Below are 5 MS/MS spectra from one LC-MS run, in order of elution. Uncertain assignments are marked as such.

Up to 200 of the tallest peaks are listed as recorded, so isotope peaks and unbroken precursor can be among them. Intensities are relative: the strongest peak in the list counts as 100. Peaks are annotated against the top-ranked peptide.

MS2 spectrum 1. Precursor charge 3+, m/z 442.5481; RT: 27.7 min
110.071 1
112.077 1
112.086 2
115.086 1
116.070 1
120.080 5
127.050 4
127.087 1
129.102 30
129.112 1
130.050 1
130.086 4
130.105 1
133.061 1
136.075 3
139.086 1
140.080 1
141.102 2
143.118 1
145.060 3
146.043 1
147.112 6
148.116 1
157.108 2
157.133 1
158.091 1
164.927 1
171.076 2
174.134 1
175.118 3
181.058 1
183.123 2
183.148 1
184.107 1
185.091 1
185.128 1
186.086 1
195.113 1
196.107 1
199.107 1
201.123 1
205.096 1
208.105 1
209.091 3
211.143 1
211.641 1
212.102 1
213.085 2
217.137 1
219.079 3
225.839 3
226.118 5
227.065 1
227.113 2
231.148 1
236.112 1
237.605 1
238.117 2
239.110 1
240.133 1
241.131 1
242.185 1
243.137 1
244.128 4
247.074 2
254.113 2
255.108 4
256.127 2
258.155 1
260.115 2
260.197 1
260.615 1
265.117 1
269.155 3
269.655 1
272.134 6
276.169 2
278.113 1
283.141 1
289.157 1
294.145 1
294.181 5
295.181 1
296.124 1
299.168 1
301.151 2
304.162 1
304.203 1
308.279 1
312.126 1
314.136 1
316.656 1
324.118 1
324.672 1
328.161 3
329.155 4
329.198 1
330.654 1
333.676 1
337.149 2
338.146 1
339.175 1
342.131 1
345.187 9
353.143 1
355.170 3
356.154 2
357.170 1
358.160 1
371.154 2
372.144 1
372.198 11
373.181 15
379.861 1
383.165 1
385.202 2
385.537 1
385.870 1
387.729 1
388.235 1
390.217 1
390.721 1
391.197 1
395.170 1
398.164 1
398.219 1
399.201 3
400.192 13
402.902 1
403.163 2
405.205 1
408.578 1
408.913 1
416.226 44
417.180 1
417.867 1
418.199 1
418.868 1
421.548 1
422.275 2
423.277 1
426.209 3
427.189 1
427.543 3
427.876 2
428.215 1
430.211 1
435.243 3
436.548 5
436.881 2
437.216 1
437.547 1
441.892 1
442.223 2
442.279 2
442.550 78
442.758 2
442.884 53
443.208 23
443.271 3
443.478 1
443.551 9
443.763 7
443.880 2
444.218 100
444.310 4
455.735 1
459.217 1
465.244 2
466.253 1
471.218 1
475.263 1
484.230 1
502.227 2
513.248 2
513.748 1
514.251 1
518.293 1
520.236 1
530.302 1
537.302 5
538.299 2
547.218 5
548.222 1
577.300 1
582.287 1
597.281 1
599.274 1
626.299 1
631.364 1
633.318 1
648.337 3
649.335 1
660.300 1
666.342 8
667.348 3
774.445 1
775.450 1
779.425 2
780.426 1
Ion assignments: imm. F at 120.08, y1-H2O at 129.10, y1-NH3 at 130.09, a1 at 145.06, y1 at 147.11, y1 M+1 at 148.12, y3^2 at 211.64, y4^2 at 269.16, y4^2 M+1 at 269.66, y2-H2O at 276.17, b2-H2O at 283.14, y2 at 294.18, y2 M+1 at 295.18, b2 at 301.15, y7^3 at 304.16, y5-H2O^2 at 324.67, b5^2 at 330.65, y5^2 at 333.68, y9^3 at 385.20, y9^3 M+1 at 385.54, y9^3 M+2 at 385.87, y6^2 at 390.22, y6^2 M+1 at 390.72, b6^2 at 395.17, b3-H2O at 398.16, y3 at 422.28, y3 M+1 at 423.28, parent-H2O^3 at 436.55, parent-H2O^3 M+1 at 436.88, parent-H2O^3 M+2 at 437.22, parent-H2O^3 M+3 at 437.55, parent^3 at 442.55, parent^3 M+1 at 442.88, y7^2 at 455.74, y8^2 at 513.25, y8^2 M+1 at 513.75, y8^2 M+2 at 514.25, y4 at 537.30, b4 at 547.22, b4 M+1 at 548.22, y9^2 at 577.30, y5-H2O at 648.34, y5-H2O M+1 at 649.34, b5 at 660.30, y5 at 666.34, y5 M+1 at 667.35, y6 at 779.43, y6 M+1 at 780.43
First choice: [Carbamidomethyl]-DKDMLEDKFK
Estimated confidence: tentative
Could also be: DK[Carbamidomethyl]DMLEDKFK (speculative)
Same sequence; the site is what is uncertain.
Precursor neutral mass: 1324.622 Da

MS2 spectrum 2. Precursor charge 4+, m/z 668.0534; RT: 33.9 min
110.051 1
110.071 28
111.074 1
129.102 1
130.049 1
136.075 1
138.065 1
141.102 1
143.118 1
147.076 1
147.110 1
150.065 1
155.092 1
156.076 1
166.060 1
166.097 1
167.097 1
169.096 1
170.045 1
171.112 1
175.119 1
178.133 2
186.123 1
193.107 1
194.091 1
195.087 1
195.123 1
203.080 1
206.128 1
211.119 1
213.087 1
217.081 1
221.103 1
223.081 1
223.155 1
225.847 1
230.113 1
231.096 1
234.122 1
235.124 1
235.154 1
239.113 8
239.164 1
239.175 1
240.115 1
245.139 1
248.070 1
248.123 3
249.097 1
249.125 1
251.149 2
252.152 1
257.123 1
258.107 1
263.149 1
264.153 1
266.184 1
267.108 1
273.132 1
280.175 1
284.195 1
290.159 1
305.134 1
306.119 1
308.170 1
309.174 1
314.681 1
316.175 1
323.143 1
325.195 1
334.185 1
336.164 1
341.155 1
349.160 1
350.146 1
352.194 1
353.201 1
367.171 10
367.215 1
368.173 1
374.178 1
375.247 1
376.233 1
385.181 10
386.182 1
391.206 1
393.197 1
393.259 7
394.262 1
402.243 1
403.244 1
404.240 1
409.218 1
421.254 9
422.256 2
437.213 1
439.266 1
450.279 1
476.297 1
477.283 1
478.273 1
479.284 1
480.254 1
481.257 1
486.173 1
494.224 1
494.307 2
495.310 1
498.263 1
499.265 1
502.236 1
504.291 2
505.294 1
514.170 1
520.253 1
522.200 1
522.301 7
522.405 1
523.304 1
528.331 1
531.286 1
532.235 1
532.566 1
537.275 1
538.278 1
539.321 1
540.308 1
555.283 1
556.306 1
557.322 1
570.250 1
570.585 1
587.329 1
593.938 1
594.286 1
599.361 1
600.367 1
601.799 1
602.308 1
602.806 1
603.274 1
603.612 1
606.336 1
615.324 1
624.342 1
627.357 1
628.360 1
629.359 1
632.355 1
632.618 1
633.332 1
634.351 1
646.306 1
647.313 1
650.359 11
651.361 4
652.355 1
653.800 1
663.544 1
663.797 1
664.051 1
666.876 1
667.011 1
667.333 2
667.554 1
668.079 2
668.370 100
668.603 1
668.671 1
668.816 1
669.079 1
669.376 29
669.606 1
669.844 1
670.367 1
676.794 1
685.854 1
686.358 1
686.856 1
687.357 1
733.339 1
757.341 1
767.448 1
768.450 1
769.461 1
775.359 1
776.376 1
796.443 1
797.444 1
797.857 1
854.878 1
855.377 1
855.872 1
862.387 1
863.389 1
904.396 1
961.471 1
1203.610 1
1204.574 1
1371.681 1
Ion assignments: none
First choice: no peptide assigned
Precursor neutral mass: 2668.184 Da

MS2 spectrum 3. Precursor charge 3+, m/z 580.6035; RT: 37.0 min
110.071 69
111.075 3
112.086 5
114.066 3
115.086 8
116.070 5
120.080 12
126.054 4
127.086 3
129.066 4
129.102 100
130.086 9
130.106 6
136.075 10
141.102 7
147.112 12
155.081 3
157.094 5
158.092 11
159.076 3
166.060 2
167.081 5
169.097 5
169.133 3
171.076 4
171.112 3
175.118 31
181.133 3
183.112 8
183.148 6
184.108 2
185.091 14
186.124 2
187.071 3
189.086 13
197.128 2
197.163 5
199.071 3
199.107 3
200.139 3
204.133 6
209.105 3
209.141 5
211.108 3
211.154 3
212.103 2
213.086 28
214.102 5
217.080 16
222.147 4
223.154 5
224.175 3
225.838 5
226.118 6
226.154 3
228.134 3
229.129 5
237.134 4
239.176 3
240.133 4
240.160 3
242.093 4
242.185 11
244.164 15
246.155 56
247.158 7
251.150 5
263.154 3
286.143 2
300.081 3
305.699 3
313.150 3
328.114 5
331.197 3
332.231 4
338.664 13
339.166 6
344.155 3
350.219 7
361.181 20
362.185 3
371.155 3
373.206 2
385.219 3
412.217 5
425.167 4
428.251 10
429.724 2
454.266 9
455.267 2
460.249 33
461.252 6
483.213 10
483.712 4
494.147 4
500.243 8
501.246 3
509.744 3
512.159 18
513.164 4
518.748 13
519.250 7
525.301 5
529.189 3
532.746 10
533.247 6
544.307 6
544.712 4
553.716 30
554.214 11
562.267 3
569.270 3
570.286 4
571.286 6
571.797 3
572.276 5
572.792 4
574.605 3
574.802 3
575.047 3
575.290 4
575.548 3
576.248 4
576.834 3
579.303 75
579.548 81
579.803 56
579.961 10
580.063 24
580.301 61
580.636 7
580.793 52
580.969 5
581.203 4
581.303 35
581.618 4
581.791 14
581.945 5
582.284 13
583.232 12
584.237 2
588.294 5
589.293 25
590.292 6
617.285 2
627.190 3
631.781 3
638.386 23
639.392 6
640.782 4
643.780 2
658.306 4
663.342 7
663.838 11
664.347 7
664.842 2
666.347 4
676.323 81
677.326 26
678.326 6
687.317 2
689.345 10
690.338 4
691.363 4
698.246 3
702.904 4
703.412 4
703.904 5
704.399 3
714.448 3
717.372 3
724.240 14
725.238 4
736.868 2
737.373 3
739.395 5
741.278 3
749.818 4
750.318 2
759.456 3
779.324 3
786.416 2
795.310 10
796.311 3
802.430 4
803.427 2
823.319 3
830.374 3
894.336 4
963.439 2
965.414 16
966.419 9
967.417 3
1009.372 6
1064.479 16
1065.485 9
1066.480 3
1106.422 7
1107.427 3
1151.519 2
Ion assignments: imm. R-NH3 at 112.09, y1-NH3 at 158.09, y1 at 175.12, b2-H2O at 224.18, y2-NH3 at 229.13, b2 at 242.19, y2 at 246.16, y2 M+1 at 247.16, y5-H2O^2 at 286.14, internal-DSD[Dehydrated] at 300.08, internal-DPD at 328.11, y6^2 at 338.66, y6^2 M+1 at 339.17, y3-NH3 at 344.16, y3 at 361.18, y3 M+1 at 362.19, internal-PDPD at 425.17, b4 at 454.27, b4 M+1 at 455.27, y4 at 460.25, y4 M+1 at 461.25, b9^2 at 483.21, b9^2 M+1 at 483.71, internal-PDSD[Dehydrated]D at 512.16, internal-PDSD[Dehydrated]D M+1 at 513.16, b10^2 at 532.75, b10^2 M+1 at 533.25, y5-H2O at 571.29, parent-H2O^3 at 574.61, y5 at 589.29, y5 M+1 at 590.29, b12-H2O^2 at 631.78, b12^2 at 640.78, y12^2 at 643.78, y6-H2O at 658.31, b6 at 666.35, y6 at 676.32, y6 M+1 at 677.33, y6 M+2 at 678.33, y14^2 at 749.82, y14^2 M+1 at 750.32, b9 at 965.41, b9 M+1 at 966.42, b9 M+2 at 967.42, b10 at 1064.48, b10 M+1 at 1065.49, b10 M+2 at 1066.48, b11 at 1151.52
First choice: KIPDPDSD[Dehydrated]DVSEVDAR
Estimated confidence: speculative
Could also be: KIPDPDSDD[Dehydrated]VSEVDAR (speculative); KIPDPDS[Dehydrated]DDVSEVDAR (speculative); KIPDPD[Dehydrated]SDDVSEVDAR (speculative)
Same sequence; the site is what is uncertain.
Protein match: SWI/SNF-related matrix-associated actin-dependent regulator of chromatin subfamily A member 4 (SMARCA4, P51532); Precursor neutral mass: 1738.789 Da

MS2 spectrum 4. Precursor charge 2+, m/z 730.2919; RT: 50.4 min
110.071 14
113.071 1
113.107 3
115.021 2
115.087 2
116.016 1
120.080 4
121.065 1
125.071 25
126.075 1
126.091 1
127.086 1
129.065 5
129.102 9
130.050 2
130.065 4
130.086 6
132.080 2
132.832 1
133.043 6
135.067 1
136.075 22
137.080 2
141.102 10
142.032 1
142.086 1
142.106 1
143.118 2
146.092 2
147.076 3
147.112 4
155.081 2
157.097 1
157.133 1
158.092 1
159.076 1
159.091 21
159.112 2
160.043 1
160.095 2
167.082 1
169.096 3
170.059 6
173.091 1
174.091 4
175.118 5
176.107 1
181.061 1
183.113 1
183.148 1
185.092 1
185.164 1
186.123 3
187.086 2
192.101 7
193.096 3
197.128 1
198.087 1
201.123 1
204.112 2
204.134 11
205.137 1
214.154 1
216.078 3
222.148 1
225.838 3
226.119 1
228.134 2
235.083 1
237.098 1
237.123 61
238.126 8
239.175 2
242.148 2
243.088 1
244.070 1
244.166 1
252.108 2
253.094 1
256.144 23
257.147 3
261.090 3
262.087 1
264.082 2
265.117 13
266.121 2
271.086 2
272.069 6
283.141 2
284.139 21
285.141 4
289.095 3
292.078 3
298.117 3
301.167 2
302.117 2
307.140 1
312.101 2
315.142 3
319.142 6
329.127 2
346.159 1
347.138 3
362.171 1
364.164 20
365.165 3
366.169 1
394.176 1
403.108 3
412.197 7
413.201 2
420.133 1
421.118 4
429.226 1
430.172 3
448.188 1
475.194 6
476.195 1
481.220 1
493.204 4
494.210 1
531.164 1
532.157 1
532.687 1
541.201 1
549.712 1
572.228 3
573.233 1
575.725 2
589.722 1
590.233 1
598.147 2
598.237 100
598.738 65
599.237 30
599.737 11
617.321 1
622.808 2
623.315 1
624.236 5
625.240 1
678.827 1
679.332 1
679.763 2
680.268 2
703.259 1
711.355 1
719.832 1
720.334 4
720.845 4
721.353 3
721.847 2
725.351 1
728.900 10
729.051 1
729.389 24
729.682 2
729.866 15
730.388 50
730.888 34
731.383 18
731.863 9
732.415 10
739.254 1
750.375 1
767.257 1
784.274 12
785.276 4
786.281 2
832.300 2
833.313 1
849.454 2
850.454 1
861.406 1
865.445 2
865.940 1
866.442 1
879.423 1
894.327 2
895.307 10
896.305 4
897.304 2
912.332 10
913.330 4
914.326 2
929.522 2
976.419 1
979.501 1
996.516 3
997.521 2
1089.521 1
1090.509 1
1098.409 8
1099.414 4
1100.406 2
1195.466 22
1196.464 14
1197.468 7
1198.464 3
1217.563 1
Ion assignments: imm. C(cam) at 133.04, imm. Y at 136.08, imm. Y M+1 at 137.08, imm. W at 159.09, imm. W M+1 at 160.10, y1-H2O at 186.12, y1 at 204.13, y1 M+1 at 205.14, a2 at 237.12, a2 M+1 at 238.13, internal-PW-CO at 256.14, internal-PW-CO M+1 at 257.15, internal-ME at 261.09, internal-C[Carbamidomethyl]M-CO at 264.08, b2 at 265.12, b2 M+1 at 266.12, internal-PW at 284.14, internal-PW M+1 at 285.14, internal-QC[Carbamidomethyl] at 289.10, internal-C[Carbamidomethyl]M at 292.08, internal-WQ at 315.14, y2-NH3 at 347.14, b3 at 362.17, y2 at 364.16, y2 M+1 at 365.17, y2 M+2 at 366.17, internal-C[Carbamidomethyl]ME-H2O at 403.11, internal-PWQ at 412.20, internal-PWQ M+1 at 413.20, internal-QC[Carbamidomethyl]M at 420.13, internal-C[Carbamidomethyl]ME at 421.12, y3-H2O at 475.19, y3-H2O M+1 at 476.20, y3 at 493.20, y3 M+1 at 494.21, y7-NH3^2 at 541.20, y7^2 at 549.71, internal-PWQC[Carbamidomethyl] at 572.23, internal-PWQC[Carbamidomethyl] M+1 at 573.23, y8-NH3^2 at 589.72, y8^2 at 598.24, y8^2 M+1 at 598.74, y8^2 M+2 at 599.24, y8^2 M+3 at 599.74, y9^2 at 679.76, y9^2 M+1 at 680.27, y5-NH3 at 767.26, y5 at 784.27, y5 M+1 at 785.28, y5 M+2 at 786.28, y6-H2O at 894.33, y6-NH3 at 895.31, y6-NH3 M+1 at 896.31, y6-NH3 M+2 at 897.30, y6 at 912.33, y6 M+1 at 913.33, y6 M+2 at 914.33, y7 at 1098.41, y7 M+1 at 1099.41, y8 at 1195.47, y8 M+1 at 1196.46, y8 M+2 at 1197.47, y8 M+3 at 1198.46
First choice: TYPWQC[Carbamidomethyl]MEC[Carbamidomethyl]K[Carbamidomethyl]
Estimated confidence: fair
Could also be: none found
Precursor neutral mass: 1458.569 Da

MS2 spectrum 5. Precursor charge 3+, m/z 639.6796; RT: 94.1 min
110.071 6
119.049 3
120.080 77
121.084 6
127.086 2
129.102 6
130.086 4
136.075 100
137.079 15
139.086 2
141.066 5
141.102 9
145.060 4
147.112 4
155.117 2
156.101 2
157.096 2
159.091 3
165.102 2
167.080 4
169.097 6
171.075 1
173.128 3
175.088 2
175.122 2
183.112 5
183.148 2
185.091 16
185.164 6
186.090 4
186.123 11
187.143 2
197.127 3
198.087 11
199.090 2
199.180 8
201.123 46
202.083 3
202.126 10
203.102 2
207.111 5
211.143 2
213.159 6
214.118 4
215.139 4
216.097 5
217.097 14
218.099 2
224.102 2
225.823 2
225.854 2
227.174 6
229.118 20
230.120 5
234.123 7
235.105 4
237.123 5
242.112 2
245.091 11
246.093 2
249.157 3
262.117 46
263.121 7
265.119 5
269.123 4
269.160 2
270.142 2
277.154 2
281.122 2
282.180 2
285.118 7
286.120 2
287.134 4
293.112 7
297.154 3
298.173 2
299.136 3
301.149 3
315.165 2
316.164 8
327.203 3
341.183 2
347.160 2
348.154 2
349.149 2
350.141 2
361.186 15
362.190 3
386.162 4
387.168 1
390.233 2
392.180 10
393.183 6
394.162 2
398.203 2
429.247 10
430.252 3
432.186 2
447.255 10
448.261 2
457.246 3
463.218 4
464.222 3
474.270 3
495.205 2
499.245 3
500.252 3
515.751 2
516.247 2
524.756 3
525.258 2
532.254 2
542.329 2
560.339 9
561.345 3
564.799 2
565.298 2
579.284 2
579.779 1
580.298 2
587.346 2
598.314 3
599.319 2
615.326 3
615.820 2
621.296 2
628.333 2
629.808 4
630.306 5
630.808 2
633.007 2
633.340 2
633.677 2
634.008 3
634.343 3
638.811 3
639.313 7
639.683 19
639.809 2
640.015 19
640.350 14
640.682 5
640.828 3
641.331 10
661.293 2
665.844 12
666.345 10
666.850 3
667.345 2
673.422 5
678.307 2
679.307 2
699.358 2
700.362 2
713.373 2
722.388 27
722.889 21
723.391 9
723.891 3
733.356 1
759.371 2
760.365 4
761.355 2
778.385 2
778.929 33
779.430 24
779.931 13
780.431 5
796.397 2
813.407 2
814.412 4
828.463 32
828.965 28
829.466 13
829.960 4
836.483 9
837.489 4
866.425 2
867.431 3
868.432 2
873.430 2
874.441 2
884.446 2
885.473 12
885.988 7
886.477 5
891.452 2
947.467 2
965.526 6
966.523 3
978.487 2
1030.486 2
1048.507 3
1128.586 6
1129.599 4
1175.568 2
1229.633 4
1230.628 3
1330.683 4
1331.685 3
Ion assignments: imm. F at 120.08, imm. F M+1 at 121.08, y1-H2O at 129.10, y1-NH3 at 130.09, imm. Y at 136.08, imm. Y M+1 at 137.08, y1 at 147.11, internal-TT-H2O at 185.09, internal-VL-CO at 185.16, internal-NV-CO at 186.12, internal-LT-CO at 187.14, internal-LT-H2O at 197.13, internal-LL-CO at 199.18, internal-TT at 203.10, internal-VL at 213.16, internal-NV at 214.12, internal-LT at 215.14, internal-LL at 227.17, a2 at 234.12, internal-TY-CO at 237.12, b2-NH3 at 245.09, b2-NH3 M+1 at 246.09, internal-YI-CO at 249.16, b2 at 262.12, b2 M+1 at 263.12, internal-TY at 265.12, internal-YI at 277.15, internal-YE at 293.11, y2-H2O at 301.15, internal-NVL at 327.20, b3 at 361.19, b3 M+1 at 362.19, internal-TYE at 394.16, y3-H2O at 429.25, y3-H2O M+1 at 430.25, y3 at 447.26, y3 M+1 at 448.26, b4-NH3 at 457.25, b4 at 474.27, internal-TTYE at 495.21, y4-H2O at 542.33, y4 at 560.34, y4 M+1 at 561.35, y8^2 at 564.80, y8^2 M+1 at 565.30, y9^2 at 615.33, parent-NH3^3 at 634.01, parent-NH3^3 M+1 at 634.34, parent^3 at 639.68, parent^3 M+1 at 640.02, parent^3 M+2 at 640.35, parent^3 M+3 at 640.68, y10^2 at 665.84, y10^2 M+1 at 666.35, y10^2 M+2 at 666.85, y5 at 673.42, y11^2 at 722.39, y11^2 M+1 at 722.89, y11^2 M+2 at 723.39, y11^2 M+3 at 723.89, y12^2 at 778.93, y12^2 M+1 at 779.43, y12^2 M+2 at 779.93, y12^2 M+3 at 780.43, y13^2 at 828.46, y13^2 M+1 at 828.97, y13^2 M+2 at 829.47, y13^2 M+3 at 829.96, y6 at 836.48, y6 M+1 at 837.49, y7 at 965.53, y7 M+1 at 966.52, y8 at 1128.59, y8 M+1 at 1129.60, y9 at 1229.63, y9 M+1 at 1230.63, y10 at 1330.68, y10 M+1 at 1331.69
First choice: FNVLLTTYEYIIKD[Carbamidomethyl]K
Estimated confidence: tentative
Could also be: FNVLLTTYEYIIK[Carbamidomethyl]DK (speculative)
Same sequence; the site is what is uncertain.
Precursor neutral mass: 1916.017 Da

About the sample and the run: organism=Homo sapiens. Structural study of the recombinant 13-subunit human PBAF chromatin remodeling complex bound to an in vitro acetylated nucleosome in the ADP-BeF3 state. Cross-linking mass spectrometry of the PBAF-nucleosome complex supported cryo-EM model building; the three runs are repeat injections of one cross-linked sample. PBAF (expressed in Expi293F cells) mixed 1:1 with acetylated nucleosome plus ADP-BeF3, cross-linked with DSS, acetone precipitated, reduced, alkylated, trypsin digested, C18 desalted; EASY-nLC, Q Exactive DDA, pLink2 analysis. Sample details: strain: Expi293F; material: purified recombinant PBAF complex bound to acetylated nucleosome; treatment: DSS cross-linking with ADP-BeF3. Protease used: trypsin. Tandem mass spectra were obtained on Q Exactive by means of HCD fragmentation.